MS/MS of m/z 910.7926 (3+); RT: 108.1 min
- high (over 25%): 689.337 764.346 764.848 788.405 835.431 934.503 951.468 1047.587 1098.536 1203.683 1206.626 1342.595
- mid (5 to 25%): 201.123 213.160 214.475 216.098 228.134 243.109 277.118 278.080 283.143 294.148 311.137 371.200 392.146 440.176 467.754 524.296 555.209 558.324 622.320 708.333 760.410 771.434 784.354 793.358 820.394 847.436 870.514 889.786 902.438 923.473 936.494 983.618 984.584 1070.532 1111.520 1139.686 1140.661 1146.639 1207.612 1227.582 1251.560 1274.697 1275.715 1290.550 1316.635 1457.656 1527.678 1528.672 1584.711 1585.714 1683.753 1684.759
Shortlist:
  RVDGGGFVYFEDNAAVIVNVKGEM[+15.9949]K, 0.85
Chemical formula: C121H188N32O38S
Theoretical neutral mass: 2729.3483 Da
Intensity explained: 45%
Backbone bonds with an ion: 10 of 24
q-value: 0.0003
Source protein: 60S ribosomal protein L23 (PANT1444_LOCUS20508, A0A7S0I4L7)
Protein positions: 90-114
Residues the ladder does not order: R1-D3, G4-F7, A15-E23, M24-K25
Peak assignments: 294.148 is y2 +M[+15.9949]K, 1203.683 is y11, 1274.697 is y12 +A, 371.200 is b3 +RVD, 689.337 is b7, 788.405 is b8 +V, 951.468 is b9 +Y, 1098.536 is b10 +F, 1227.582 is b11 +E, 1342.595 is b12 +D, 1527.678 is b14 +NA, 764.346 is b14^2, 277.118 is y2-NH3, 760.410 is a8, 923.473 is a9, 392.146 is internal FED, 555.209 is internal YFED, 764.848 is b14^2 13C, 1528.672 is b14 13C

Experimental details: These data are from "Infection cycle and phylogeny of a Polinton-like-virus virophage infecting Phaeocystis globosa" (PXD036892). Recorded for this sample: method: Q Exactive HF. Digestion enzyme: trypsin. Dissociation method: HCD.